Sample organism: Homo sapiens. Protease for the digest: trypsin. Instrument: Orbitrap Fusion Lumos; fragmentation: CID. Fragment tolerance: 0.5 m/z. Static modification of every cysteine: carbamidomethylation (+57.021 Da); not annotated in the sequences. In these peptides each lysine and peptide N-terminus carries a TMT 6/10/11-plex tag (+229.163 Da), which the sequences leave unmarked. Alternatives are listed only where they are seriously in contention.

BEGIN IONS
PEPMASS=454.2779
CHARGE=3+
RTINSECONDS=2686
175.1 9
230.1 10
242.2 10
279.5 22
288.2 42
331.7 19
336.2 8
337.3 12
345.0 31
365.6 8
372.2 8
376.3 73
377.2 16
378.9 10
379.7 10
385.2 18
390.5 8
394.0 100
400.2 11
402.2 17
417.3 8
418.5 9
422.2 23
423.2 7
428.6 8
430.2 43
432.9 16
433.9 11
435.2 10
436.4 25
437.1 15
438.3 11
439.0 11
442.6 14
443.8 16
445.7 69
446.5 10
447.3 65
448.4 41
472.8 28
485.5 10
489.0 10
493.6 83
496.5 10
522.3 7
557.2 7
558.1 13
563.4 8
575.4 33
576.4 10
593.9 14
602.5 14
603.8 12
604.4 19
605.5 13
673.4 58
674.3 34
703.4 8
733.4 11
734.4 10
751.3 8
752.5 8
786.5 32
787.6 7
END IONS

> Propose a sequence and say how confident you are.
VSEQLQAK [0.99]

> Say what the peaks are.
| m/z | ion |
|---|---|
| 394.0 | b5^2+ |
| 493.6 | b7^2+ |
| 376.3 | y1 |
| 447.3 | y2 |
| 673.4 | b4 |
| 288.2 | y3^2+ |
| 575.4 | y3 |
| 786.5 | b5 |
| 345.0 | y4^2+ |
| 377.2 | y1 isotope |
| 337.3 | b4^2+ |
| 576.4 | y3 isotope |
| 787.6 | b5 isotope |

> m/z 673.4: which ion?
Peak at m/z 673.4, assigned b4: the first 4 residues (VSEQ), charge 1+.

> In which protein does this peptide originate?
G2/mitotic-specific cyclin-B1 (CCNB1, P14635), residues 52 to 59.

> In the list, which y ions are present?
y1, y2, y3 and y4.

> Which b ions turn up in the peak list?
b4, b5 and b7.